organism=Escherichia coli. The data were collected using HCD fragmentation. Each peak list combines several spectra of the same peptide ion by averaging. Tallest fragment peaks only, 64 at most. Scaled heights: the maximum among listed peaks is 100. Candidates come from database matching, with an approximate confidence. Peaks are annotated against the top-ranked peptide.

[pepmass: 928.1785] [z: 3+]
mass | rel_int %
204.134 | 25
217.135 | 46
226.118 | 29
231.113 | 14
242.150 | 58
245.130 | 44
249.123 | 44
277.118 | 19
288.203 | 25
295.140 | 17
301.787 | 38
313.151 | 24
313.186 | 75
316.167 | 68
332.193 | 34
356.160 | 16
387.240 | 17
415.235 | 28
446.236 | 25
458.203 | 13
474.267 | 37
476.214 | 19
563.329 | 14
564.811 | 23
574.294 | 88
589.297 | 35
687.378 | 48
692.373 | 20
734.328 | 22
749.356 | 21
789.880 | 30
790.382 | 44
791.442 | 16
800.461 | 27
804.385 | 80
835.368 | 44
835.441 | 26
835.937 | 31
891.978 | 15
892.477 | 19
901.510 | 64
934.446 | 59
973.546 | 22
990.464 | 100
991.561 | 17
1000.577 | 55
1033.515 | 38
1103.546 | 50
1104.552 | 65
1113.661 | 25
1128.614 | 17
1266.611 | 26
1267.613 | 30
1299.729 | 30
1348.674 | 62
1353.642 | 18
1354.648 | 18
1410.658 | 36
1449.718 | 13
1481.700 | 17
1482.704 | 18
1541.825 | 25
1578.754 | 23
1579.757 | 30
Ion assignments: 204.13 = y2 +GK | 332.19 = y4 +GA | 446.24 = y5 +N | 574.29 = y7 +GA | 687.38 = y8 +I | 800.46 = y9 +L | 901.51 = y10 +T | 1000.58 = y11 +V | 1113.66 = y12 +I | 1299.73 = y14 +GE | 1541.83 = y16 +NQ | 242.15 = b2 +IQ | 313.19 = b3 +A | 563.33 = b5 +LH | 692.37 = b6 +E | 791.44 = b7 +V | 991.56 = b9 +SL | 1128.61 = b10 +H | 564.81 = b10++ | 835.44 = b15++ | 891.98 = b16++ +I | 973.55 = b9-H2O | 835.94 = b15++ M+1 | 892.48 = b16++ M+1
Possible peptides:
#1 IQALHEVSLHINQGEIVTLIGANGAGK (high, 99%)
Modifications: none
Matched intensity: 37%
Backbone bonds with an ion: 18 of 26
From protein: High-affinity branched-chain amino acid transport ATP-binding protein LivF (livF, P22731)
Residues whose order the peaks leave open: I1-Q2, L4-H5, S8-L9, N12-Q13, G14-E15, G21-A22, G24-A25, G26-K27